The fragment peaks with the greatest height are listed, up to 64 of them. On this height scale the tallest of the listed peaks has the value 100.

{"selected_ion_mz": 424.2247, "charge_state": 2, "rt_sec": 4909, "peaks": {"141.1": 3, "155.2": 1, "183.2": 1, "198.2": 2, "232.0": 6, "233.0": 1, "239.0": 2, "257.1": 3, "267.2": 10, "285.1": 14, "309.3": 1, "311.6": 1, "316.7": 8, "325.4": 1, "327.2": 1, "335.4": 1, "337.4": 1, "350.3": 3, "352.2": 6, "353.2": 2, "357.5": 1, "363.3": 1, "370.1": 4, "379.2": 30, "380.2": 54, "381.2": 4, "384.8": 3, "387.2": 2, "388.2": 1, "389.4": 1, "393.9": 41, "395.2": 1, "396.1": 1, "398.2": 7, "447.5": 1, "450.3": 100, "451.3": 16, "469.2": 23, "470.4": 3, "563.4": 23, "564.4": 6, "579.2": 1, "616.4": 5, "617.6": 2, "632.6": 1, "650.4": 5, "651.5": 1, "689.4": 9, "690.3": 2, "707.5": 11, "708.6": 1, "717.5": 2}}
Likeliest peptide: (+43.01)-PGSIAFGR
P(correct): 85%
PTMs: carbamylation on the N-terminus | Bond coverage: 6 of 7 | Observed mass: 846.435 Da
Annotation: y3+ = 379.2 | y4+ = 450.3 | y5+ = 563.4 | y6+ = 650.4 | y7+ = 707.5 | b1+ = 141.1 | b3+ = 285.1 | b4+ = 398.2 | b5+ = 469.2 | b6+ = 616.4 | y6-H2O++ = 316.7 | y7-H2O+ = 689.4 | b3-H2O+ = 267.2 | b4-H2O+ = 380.2 | a3+ = 257.1 | b4-H2O+ iso1 = 381.2 | y5+ iso1 = 564.4 | y6+ iso1 = 651.5 | y7-H2O+ iso1 = 690.3 | y7+ iso1 = 708.6

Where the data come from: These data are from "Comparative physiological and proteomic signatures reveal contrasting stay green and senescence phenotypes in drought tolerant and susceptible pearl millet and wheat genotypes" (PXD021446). Species in the dataset: Triticum aestivum and [Pennisetum] glaucum subsp. monodii. Sample details: extract: total protein, SDS-PAGE pre-fractionated, in-gel tryptic digest. The protease used was trypsin. The instrument in this experiment was LTQ Orbitrap Elite; ions were fragmented by CID. Fragment masses are of low resolution, good to about 0.5 m/z.